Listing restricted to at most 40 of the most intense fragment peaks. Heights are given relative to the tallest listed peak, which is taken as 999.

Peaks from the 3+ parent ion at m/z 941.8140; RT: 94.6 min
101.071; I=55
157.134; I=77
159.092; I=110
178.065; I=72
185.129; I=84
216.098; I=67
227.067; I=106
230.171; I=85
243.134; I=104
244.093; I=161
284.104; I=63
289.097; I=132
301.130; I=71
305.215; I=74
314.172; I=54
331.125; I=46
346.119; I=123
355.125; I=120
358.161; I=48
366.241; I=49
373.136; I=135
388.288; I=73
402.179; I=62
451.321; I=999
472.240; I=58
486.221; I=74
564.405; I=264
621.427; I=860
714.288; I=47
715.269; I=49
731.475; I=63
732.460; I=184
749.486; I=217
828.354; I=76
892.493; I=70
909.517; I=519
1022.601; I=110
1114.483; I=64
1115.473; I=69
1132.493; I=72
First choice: WNTDNTLGTEIAIEDQIC[Carbamidomethyl]QGLK[TMTpro] 90%
Chemical formula: C115[13C]7H196N30[15N]2O42S
Monoisotopic mass: 2822.4081 Da
Explained intensity: 92%
Cleavages seen: 9 of 21
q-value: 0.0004
Protein match: Non-selective voltage-gated ion channel VDAC2 (Vdac2, Q60930)
Position in protein: 87-108
Organism: Mus musculus
Observed mass: 2822.420 Da
Order taken from the database: W1-N2, D4-E10, I11-Q16
Interpreted peaks: 451.321 -> y1, 564.405 -> y2, 621.427 -> y3, 749.486 -> y4, 909.517 -> y5, 1022.601 -> y6, 301.130 -> b2, 402.179 -> b3, 1132.493 -> b10, 731.475 -> y4-H2O, 732.460 -> y4-NH3, 892.493 -> y5-NH3, 284.104 -> b2-NH3, 714.288 -> b6-H2O, 715.269 -> b6-NH3, 828.354 -> b7-NH3, 1114.483 -> b10-H2O, 1115.473 -> b10-NH3, 157.134 -> internal IA-CO, 185.129 -> internal IA, 216.098 -> internal NT, 243.134 -> internal EI, 244.093 -> internal DQ, 289.097 -> internal C[Carbamidomethyl]Q, 314.172 -> internal EIA, 331.125 -> internal NTD, 346.119 -> internal C[Carbamidomethyl]QG, 355.125 -> internal EDQ-H2O, 358.161 -> internal IED, 373.136 -> internal EDQ, 486.221 -> internal IEDQ, 101.071 -> imm Q, 159.092 -> imm W, 305.215 -> tag ion

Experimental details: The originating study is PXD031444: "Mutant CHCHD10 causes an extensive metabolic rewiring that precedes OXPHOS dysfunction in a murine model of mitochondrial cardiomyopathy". Sample source (organism): Mus musculus. Conditions of this sample: material: heart. Protein cleavage by trypsin. The fragmentation method was HCD, and the measurements were made on Orbitrap Fusion Lumos.